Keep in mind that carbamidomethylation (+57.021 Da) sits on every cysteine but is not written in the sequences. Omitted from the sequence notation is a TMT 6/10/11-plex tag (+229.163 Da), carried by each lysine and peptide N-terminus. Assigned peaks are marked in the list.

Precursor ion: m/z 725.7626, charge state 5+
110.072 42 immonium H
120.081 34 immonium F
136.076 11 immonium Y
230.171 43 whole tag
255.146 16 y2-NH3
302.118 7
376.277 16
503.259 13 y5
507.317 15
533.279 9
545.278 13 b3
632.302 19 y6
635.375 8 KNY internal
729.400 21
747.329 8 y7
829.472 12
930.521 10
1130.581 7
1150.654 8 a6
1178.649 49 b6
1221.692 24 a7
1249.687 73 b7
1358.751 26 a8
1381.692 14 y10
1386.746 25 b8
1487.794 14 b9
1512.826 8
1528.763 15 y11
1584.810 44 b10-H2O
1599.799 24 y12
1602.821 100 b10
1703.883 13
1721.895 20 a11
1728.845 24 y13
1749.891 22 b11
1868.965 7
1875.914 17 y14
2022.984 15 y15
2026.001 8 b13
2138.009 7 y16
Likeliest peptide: EGEFEKAHTDFFEAFKNYDESGSPR
Match confidence: 99%
Formula: C155[13C]12H241N36[15N]3O51 | Monoisotopic mass: 3623.7777 Da | Error: -0.3 ppm | Matched intensity: 86% | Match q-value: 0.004 | Source protein: COP9 signalosome complex subunit 2 (COPS2, P61201) | Position in protein: 248-272

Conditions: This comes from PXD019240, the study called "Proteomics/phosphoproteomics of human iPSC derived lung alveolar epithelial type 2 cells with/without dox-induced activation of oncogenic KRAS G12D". Sample from Homo sapiens. Sample conditions: strain: iPSC line with NKX2-1 GFP and SFTPC tdTomato reporters; material: iPSC-derived alveolar epithelial type 2 cells; genotype: doxycycline-inducible KRAS G12D in AAVS1; extract: whole proteome; tmt mix: doxycycline vs vehicle. enzyme=trypsin. Instrument of acquisition: Q Exactive HF-X. Where isotope peaks gave a fragment's charge, it was converted to its singly charged m/z.